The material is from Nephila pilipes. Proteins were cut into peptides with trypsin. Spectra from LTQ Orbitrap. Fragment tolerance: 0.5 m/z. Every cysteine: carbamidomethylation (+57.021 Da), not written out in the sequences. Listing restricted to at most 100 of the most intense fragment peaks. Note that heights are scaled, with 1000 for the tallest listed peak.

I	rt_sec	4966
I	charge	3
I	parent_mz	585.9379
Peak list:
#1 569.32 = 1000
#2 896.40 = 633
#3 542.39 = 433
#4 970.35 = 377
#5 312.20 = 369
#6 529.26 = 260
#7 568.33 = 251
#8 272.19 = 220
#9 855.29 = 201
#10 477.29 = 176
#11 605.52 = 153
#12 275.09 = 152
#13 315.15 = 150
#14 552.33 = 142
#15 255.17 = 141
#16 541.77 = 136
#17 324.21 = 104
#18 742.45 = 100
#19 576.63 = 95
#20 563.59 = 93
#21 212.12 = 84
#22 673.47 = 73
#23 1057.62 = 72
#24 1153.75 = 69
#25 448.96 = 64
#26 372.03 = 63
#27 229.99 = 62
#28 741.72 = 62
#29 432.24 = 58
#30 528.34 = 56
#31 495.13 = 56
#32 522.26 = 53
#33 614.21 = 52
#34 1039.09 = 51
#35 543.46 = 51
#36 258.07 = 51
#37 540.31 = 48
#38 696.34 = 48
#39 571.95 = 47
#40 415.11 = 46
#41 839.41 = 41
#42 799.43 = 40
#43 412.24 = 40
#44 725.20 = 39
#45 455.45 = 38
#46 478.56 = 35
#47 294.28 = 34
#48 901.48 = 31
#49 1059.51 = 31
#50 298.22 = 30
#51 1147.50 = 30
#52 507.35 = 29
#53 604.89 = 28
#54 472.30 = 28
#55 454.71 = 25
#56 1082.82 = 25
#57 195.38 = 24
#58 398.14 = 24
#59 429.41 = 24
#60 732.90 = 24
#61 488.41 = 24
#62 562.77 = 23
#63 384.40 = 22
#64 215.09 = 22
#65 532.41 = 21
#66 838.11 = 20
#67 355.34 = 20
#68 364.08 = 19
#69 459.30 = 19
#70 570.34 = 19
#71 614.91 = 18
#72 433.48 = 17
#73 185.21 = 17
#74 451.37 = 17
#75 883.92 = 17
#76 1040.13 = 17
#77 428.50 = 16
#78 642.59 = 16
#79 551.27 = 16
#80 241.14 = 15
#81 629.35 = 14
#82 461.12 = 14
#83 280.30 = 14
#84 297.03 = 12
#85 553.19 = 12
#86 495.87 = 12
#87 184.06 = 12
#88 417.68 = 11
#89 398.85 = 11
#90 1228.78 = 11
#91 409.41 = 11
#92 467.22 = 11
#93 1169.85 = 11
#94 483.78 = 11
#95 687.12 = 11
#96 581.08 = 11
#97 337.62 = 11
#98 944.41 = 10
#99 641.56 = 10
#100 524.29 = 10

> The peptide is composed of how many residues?
It contains 15 residues.

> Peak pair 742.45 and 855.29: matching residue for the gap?
The peaks are 112.84 apart, matching leucine or isoleucine (L/I) with residue mass 113.08.

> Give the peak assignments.
mz,ion
272.19,y2 +PR
432.24,y3 +C
529.26,y4 +P
673.47,y6 +SG
901.48,y8 +DI
275.09,b2 +CN
372.03,b3 +P
315.15,b5 2+ +PC
742.45,b6 +I
855.29,b7 +L
970.35,b8 +D
542.39,b9 2+ +I
255.17,y2-NH3
568.33,y5-H2O
569.32,y5-NH3
258.07,b2-NH3
576.63,b10-H2O 2+
605.52,b11-H2O 2+
570.34,y5-NH3 M+1

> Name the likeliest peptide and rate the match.
CNPPCILDISGPCPR 99%

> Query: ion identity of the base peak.
m/z 569.32 is identified as y5-NH3, representing the last 5 residues (GPCPR), charge 1+ after loss of ammonia.